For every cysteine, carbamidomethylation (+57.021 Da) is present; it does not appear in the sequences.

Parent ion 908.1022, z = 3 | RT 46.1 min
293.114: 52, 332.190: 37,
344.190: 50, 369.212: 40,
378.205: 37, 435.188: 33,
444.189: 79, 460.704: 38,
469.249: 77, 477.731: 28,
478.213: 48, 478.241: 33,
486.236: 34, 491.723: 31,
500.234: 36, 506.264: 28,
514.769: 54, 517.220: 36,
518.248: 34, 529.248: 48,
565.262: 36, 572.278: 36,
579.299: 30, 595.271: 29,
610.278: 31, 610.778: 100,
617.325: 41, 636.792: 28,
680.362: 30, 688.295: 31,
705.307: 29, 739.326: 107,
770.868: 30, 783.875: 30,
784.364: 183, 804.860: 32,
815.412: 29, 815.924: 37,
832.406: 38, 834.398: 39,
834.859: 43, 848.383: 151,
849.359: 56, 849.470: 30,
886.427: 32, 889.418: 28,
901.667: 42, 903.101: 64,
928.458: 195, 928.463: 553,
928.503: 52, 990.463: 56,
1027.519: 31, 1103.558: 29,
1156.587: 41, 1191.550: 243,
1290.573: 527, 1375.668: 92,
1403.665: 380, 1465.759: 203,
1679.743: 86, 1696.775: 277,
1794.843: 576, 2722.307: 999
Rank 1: KAGEDM(+15.99)HTIGYAIYEVPSQFHGQK - 90%
Modified residues: oxidation on M6
Formula: C121H180N32O38S
Theoretical neutral mass: 2721.2857 Da
Matched intensity: 55%
Bonds covered: 9 of 23
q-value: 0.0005
Precursor neutral mass: 2721.285 Da
Peak labels:
293.114: 52 "?", 332.190: 37 "y3+",
344.190: 50 "?", 369.212: 40 "?",
378.205: 37 "?", 435.188: 33 "?",
444.189: 79 "?", 460.704: 38 "?",
469.249: 77 "y4+", 477.731: 28 "?",
478.213: 48 "?", 478.241: 33 "?",
486.236: 34 "?", 491.723: 31 "b9-NH3++",
500.234: 36 "b9++", 506.264: 28 "?",
514.769: 54 "?", 517.220: 36 "?",
518.248: 34 "?", 529.248: 48 "?",
565.262: 36 "?", 572.278: 36 "?",
579.299: 30 "?", 595.271: 29 "?",
610.278: 31 "b11++", 610.778: 100 "?",
617.325: 41 "?", 636.792: 28 "b12-H2O++",
680.362: 30 "?", 688.295: 31 "?",
705.307: 29 "?", 739.326: 107 "?",
770.868: 30 "?", 783.875: 30 "b14++",
784.364: 183 "?", 804.860: 32 "?",
815.412: 29 "?", 815.924: 37 "?",
832.406: 38 "?", 834.398: 39 "?",
834.859: 43 "?", 848.383: 151 "b15++",
849.359: 56 "?", 849.470: 30 "?",
886.427: 32 "?", 889.418: 28 "b16-NH3++",
901.667: 42 "?", 903.101: 64 "?",
928.458: 195 "?", 928.463: 553 "y8+",
928.503: 52 "?", 990.463: 56 "?",
1027.519: 31 "y9+", 1103.558: 29 "?",
1156.587: 41 "y10+", 1191.550: 243 "?",
1290.573: 527 "b12+", 1375.668: 92 "a13+",
1403.665: 380 "b13+", 1465.759: 203 "?",
1679.743: 86 "?", 1696.775: 277 "?",
1794.843: 576 "b16+", 2722.307: 999 "precursor+"

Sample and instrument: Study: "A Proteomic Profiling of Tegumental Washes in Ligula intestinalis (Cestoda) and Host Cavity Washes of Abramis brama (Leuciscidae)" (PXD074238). The sample: extract: PBS wash with protease inhibitors. The proteins were cleaved with trypsin. The measurements were made on timsTOF Pro.